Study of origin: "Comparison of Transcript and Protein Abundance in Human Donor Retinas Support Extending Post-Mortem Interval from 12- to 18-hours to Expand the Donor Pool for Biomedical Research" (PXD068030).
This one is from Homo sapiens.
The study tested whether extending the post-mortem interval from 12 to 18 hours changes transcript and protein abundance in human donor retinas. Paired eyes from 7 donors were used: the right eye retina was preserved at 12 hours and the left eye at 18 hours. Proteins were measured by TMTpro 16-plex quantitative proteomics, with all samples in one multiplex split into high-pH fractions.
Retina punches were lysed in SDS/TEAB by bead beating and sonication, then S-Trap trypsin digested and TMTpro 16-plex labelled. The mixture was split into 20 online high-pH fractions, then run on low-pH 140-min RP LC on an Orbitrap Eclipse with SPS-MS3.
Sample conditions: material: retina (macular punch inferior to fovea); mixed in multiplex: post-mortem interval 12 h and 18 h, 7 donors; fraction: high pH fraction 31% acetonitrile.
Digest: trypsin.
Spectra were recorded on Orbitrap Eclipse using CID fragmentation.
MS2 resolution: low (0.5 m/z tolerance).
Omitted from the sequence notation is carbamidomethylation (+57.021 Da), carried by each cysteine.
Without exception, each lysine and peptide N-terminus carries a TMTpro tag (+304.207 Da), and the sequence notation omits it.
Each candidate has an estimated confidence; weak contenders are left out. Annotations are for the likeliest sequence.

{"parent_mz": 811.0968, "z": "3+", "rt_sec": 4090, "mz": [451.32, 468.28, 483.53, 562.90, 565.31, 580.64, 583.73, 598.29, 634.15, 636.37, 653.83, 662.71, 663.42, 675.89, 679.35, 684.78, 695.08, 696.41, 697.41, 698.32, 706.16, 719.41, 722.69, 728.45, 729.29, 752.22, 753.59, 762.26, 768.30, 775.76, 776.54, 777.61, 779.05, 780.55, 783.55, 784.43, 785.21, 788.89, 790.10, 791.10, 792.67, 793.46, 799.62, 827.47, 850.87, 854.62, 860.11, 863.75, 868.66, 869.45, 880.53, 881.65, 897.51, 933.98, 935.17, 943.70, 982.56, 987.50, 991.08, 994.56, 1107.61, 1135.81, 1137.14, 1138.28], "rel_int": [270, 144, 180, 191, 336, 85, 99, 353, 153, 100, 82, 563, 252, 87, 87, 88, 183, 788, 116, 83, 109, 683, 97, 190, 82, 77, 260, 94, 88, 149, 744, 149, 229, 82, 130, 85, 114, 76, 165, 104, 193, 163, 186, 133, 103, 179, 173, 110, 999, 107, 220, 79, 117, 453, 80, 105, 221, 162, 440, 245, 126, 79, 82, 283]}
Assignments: y1 (451.32), y3 (696.41), y5 (880.53), y6 (994.56), y7 (1107.61), b1 (468.28), b3 (728.45), b4 (827.47), b5 (987.50), b7++ (598.29), b8++ (662.71), b9++ (719.41), b10++ (776.54), b12++ (868.66), b14++ (991.08), y3-NH3 (679.35), b2 or y2 (565.31), y13++ or b13++ (933.98), y3 isotope (697.41), b3 isotope (729.29), y5 isotope (881.65)
First choice: YPYVCHAELNAIMNK (99%)
Modifications: only the fixed ones
Mass error: +0.0 ppm
Matched intensity: 56%
Cleavages seen: 10 of 14
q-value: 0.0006
Protein's organism: Homo sapiens
Precursor neutral mass: 2430.269 Da